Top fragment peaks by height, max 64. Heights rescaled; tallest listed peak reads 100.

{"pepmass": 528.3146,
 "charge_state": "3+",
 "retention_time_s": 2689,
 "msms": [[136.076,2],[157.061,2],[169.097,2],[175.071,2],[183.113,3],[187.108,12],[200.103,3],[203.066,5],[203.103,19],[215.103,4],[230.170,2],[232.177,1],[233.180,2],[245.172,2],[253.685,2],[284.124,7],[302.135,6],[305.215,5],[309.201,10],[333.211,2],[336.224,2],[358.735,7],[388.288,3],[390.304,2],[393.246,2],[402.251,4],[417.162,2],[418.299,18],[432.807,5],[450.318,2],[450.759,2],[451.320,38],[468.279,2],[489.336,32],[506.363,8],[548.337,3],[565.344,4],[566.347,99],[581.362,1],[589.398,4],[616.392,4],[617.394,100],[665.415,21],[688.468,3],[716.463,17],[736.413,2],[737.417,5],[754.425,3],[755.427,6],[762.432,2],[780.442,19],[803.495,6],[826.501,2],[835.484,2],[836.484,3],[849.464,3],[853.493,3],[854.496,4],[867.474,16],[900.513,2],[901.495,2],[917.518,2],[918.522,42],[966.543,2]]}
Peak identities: 617.394 -> b3; 566.347 -> y2; 918.522 -> b6; 451.320 -> y1; 489.336 -> b2; 665.415 -> y3; 780.442 -> y4; 418.299 -> b1; 716.463 -> b4; 867.474 -> y5; 187.108 -> int. VS; 284.124 -> int. VSD-H2O; 803.495 -> b5; 302.135 -> int. VSD; 203.066 -> int. SD; 305.215 -> whole tag; 589.398 -> a3; 215.103 -> int. DV; 200.103 -> int. AQ; 548.337 -> y2-H2O; 849.464 -> y5-H2O; 688.468 -> a4; 169.097 -> int. VS-H2O; 900.513 -> b6-H2O; 175.071 -> int. SD-CO; 762.432 -> y4-H2O; 390.304 -> a1; 966.543 -> y6; 333.211 -> y3²⁺; 901.495 -> b6-NH3; 417.162 -> int. SDVD
Proposed peptide: [TMTpro]-LAQVSDVDK[TMTpro] (high, 99%)
Theoretical neutral mass: 1581.9223 Da | Precursor mass error: -0.2 ppm | Cleavages seen: 8 of 8 | Observed mass: 1581.922 Da

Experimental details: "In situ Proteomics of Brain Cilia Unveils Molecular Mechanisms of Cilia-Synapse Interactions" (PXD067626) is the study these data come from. Organism(s): Mus musculus. Conditions of this sample: extract: streptavidin-enriched biotinylated proteins; fraction: fraction 5. The peptides come from proteins digested with trypsin. The peptide ions were fragmented by HCD.